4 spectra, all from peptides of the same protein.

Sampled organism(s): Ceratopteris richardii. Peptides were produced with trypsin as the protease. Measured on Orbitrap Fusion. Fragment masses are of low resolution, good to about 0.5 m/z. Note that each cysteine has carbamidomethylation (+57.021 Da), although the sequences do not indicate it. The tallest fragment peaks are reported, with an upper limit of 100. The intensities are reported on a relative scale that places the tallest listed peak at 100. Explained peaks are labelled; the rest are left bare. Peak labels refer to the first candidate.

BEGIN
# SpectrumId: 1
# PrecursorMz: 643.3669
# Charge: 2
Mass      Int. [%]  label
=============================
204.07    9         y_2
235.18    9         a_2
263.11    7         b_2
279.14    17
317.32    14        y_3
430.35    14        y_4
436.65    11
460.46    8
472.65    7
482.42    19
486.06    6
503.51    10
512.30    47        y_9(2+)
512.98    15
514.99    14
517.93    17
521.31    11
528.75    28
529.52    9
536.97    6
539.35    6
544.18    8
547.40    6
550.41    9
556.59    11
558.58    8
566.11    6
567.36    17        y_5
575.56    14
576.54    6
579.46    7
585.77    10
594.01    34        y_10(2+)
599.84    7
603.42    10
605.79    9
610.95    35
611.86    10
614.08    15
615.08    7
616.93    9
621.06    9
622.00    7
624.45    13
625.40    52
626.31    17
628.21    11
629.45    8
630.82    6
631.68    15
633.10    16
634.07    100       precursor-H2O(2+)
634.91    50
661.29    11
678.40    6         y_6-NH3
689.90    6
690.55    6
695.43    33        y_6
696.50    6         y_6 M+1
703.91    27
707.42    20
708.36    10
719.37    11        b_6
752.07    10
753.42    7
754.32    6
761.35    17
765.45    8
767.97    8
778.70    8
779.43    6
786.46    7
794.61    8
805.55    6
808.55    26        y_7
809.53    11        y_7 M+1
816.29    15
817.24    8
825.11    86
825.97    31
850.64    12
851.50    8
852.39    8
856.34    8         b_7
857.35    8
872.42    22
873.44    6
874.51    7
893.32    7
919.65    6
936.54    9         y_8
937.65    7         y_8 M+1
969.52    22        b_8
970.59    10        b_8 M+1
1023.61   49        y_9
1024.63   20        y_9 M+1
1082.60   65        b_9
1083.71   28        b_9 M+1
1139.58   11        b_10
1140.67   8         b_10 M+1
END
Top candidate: VYSQLQHLIGK
Estimated probability: 99%
Other contenders: none

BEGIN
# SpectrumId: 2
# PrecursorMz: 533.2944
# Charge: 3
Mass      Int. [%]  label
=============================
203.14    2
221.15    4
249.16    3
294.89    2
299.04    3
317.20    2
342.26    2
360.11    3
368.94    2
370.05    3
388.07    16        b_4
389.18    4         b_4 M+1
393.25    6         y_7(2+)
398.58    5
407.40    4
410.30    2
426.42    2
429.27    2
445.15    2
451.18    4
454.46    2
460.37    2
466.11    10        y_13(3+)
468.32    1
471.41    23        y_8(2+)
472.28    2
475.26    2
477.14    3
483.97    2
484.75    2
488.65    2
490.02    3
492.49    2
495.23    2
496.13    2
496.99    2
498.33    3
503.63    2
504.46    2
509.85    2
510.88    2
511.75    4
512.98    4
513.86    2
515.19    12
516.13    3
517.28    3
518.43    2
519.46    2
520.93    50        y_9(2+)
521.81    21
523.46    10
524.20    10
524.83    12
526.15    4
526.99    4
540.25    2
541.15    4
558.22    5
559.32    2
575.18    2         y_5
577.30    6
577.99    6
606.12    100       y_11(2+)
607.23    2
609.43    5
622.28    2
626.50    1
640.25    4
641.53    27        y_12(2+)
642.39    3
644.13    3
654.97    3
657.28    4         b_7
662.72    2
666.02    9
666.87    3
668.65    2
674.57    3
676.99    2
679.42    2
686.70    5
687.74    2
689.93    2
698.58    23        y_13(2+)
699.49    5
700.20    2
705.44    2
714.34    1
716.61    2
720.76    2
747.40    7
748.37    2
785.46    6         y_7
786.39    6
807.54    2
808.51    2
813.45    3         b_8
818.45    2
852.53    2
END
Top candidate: DSNAGLVRPLSIEAR
Estimated probability: 99%
Other contenders: none

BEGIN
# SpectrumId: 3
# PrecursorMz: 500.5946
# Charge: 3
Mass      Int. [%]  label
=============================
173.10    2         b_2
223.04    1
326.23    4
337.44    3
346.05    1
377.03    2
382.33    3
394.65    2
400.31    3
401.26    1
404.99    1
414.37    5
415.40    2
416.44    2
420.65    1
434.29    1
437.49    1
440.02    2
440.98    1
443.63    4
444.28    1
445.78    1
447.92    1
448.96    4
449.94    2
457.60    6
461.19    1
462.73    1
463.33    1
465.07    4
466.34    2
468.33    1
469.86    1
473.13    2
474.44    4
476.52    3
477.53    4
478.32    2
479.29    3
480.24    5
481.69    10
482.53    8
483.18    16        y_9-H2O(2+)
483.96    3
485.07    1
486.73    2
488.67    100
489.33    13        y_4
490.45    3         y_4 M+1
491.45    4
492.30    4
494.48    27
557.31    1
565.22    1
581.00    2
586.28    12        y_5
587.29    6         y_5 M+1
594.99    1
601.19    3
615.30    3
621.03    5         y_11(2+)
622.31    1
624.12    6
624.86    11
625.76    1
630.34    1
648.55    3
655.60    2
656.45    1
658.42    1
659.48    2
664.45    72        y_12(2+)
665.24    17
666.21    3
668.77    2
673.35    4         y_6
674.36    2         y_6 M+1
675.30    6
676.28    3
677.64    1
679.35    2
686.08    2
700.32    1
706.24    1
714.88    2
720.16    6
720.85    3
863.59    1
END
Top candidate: ATSEKPNVSPENVK
Estimated probability: 99%
Other contenders: none

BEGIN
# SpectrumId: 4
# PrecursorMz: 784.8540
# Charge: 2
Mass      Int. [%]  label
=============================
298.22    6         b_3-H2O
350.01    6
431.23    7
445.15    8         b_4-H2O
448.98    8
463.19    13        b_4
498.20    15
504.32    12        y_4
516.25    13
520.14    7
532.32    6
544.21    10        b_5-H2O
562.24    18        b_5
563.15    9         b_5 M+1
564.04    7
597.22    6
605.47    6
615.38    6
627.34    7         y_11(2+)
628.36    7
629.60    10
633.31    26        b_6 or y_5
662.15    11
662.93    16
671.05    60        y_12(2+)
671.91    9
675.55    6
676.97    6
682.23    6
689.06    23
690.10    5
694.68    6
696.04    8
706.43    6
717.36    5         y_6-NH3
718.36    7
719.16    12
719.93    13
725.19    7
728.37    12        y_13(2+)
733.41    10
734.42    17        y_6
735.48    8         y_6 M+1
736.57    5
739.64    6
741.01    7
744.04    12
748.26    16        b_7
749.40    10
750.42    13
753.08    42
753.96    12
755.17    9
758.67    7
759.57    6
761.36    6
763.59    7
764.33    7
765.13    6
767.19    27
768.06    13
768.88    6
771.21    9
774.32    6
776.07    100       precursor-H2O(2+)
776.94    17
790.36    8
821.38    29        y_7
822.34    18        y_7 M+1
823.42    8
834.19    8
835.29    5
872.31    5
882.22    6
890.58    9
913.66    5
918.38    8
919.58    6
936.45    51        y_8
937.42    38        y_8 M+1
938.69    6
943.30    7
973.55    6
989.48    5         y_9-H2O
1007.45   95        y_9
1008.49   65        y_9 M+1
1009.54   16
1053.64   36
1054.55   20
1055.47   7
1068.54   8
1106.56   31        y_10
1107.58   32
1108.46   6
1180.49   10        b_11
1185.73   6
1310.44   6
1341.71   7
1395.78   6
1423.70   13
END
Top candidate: IDSM(ox)VADSTEDEIK
Estimated probability: 99%
Other contenders: none

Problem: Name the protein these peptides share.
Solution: Uncharacterized protein (KP509_30G063000, A0A8T2R315).

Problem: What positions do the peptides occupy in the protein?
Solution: VYSQLQHLIGK (94-104), IDSMVADSTEDEIK (446-459), ATSEKPNVSPENVK (571-584), DSNAGLVRPLSIEAR (634-648).

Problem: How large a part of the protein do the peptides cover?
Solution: The sequence coverage is 54 of 918 residues, equal to 6%.